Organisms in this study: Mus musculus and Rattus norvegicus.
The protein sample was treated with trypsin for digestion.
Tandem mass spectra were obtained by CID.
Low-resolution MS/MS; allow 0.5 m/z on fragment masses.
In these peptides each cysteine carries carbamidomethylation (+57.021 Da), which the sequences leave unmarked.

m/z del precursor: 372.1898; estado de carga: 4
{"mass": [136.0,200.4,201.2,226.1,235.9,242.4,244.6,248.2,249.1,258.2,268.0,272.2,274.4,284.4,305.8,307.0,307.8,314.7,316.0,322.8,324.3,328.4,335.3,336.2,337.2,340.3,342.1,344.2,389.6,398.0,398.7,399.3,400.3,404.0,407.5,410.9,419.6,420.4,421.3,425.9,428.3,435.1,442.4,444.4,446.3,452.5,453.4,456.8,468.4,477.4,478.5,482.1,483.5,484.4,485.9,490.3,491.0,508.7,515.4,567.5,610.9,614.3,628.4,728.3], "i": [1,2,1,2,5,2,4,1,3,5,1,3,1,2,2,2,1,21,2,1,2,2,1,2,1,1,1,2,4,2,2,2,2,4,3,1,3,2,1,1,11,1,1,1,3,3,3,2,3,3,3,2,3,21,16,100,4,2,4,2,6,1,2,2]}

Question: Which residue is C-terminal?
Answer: Arginine, written R.

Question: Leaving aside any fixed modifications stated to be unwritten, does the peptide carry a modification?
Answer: No reportable modification.

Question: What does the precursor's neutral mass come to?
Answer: Applying (m/z − 1.00728) × 4 yields 1484.730 Da.

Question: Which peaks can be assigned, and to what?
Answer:
272.2: y_2
314.7: y_5++
400.3: y_3
428.3: y_7++
485.9: y_8++
515.4: y_4
610.9: y_10++

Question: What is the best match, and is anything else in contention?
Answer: QHSYDNILDKPR (confidence 99%)